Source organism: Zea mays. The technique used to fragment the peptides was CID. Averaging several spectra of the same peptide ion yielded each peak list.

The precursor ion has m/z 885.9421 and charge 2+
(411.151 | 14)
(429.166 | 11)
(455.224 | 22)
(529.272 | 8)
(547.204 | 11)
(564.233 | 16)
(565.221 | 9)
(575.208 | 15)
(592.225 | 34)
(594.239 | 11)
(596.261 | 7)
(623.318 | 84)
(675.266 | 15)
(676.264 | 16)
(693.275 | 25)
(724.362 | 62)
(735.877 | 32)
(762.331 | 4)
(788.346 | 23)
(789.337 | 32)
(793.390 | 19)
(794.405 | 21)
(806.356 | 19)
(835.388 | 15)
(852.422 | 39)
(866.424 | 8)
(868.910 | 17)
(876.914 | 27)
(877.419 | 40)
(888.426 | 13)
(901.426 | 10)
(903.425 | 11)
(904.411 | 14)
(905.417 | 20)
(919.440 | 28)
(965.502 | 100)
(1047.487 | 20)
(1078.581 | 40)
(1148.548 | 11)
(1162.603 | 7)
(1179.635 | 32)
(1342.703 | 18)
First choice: GQDGAYTILQTPAGHNK
Chance of being right: 99%
Could also be: nothing close
Mods: none
Explained peaks: 411.151 b5-H2O, 429.166 b5, 455.224 y4, 564.233 a6, 575.208 b6-NH3, 592.225 b6, 623.318 y6, 675.266 b7-H2O, 693.275 b7, 724.362 y7, 735.877 y14^2, 788.346 b8-H2O, 789.337 b8-NH3, 793.390 y15^2, 806.356 b8, 835.388 y8-NH3, 852.422 y8, 876.914 prec-H2O^2, 877.419 prec-NH3^2, 901.426 b9-H2O, 919.440 b9, 965.502 y9, 1047.487 b10, 1078.581 y10, 1148.548 b11, 1162.603 y11-NH3, 1179.635 y11, 1342.703 y12